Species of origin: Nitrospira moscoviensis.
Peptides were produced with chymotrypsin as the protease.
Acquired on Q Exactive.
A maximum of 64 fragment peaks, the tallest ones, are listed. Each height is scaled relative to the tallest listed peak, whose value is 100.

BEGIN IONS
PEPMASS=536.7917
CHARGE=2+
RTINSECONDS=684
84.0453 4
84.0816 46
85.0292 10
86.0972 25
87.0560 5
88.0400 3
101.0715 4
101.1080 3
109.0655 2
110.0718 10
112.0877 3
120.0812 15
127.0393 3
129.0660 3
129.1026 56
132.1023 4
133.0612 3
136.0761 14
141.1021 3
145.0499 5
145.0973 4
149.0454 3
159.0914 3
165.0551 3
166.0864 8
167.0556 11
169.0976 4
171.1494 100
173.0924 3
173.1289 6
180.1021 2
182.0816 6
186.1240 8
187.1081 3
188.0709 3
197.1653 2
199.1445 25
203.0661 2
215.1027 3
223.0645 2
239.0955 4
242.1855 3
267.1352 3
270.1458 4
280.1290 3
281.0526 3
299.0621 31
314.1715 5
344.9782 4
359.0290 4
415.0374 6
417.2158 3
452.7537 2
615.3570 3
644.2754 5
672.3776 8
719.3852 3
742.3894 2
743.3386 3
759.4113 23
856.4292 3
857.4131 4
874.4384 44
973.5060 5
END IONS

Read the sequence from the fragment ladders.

Since the precursor at m/z 536.7917 has charge 2+, its neutral mass is 1071.569 Da.

y fragments, read from the C-terminus, starting with one water and one proton (19.018):
y1 132.1023: +113.0845 = L/I
y ion 615.3570: +483.2547 = a gap that this step does not resolve
y ion 672.3776: +57.0206 = G
y ion 759.4113: +87.0337 = S
y ion 874.4384: +115.0271 = D
y ion 973.5060: +99.0676 = V
What is left from the last y ion to MH+: 99.07 = V

b series | from N-terminus | start H+ (1.007):
b2 199.1445: +198.1372 = possibly V + V
b3 314.1715: +115.0270 = D

So far the sequence reads VVDSG(483.2547 Da)L, with masses in place of the unread parts. Mass does not tell L from I, so L stands for either.

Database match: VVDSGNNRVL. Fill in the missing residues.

483.2547: NNRV, 483.255 by calculation
Calculated mass 1071.567 Da; observed 1071.569 Da.

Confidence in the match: 99%
Assignments:
86.0972,immonium L/I
87.0560,immonium N
88.0400,immonium D
112.0877,immonium R-NH3
132.1023,y1
171.1494,a2
187.1081,internal VD-CO
199.1445,b2
203.0661,internal DS
215.1027,internal VD
314.1715,b3
615.3570,y5
672.3776,y6
742.3894,y7-NH3
759.4113,y7
856.4292,y8-H2O
857.4131,y8-NH3
874.4384,y8
973.5060,y9